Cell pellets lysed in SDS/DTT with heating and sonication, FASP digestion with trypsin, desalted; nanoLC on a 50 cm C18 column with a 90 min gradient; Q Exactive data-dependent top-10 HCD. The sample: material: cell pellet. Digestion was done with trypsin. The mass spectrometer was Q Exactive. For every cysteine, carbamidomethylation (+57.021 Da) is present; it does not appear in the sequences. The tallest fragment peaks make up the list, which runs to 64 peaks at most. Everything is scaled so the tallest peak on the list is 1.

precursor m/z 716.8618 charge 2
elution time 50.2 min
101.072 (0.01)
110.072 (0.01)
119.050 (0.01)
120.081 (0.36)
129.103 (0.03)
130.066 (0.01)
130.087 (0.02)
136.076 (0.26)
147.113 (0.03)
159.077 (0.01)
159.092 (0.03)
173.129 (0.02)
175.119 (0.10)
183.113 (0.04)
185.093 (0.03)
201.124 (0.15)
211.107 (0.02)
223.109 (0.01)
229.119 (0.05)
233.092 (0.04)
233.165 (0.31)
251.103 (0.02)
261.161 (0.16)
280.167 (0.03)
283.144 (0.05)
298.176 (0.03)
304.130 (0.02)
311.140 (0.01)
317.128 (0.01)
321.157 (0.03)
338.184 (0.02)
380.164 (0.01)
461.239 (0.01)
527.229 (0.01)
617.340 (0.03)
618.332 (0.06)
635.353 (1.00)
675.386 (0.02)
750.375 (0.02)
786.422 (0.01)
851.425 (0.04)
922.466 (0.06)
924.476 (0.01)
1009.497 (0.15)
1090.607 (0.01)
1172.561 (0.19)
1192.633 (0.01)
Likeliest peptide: IFYSATDPSIYR, 0.99
Modifications: none | Chemical formula: C67H97N15O20 | Mass error: +3.9 ppm | Backbone bonds with an ion: 8 of 11 | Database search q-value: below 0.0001 | Residues whose order the peaks leave open: I1-F2, P8-I10
Assignments: y1 at 175.119; y2 at 338.184; y5 at 635.353; y6 at 750.375; y7 at 851.425; y8 at 922.466; y9 at 1009.497; y10 at 1172.561; b2 at 261.161; y2-17 at 321.157; y5-18 at 617.340; y5-17 at 618.332; a2 at 233.165; SA internal at 159.077; SI-28 internal at 173.129; SI-18 internal at 183.113; PS internal at 185.093; SI internal at 201.124; YS-28 internal at 223.109; YS-18 internal at 233.092; YS internal at 251.103; PSI-18 internal at 280.167; FY-28 internal at 283.144; PSI internal at 298.176; FY internal at 311.140; PSIY internal at 461.239; immonium F at 120.081; immonium Y at 136.076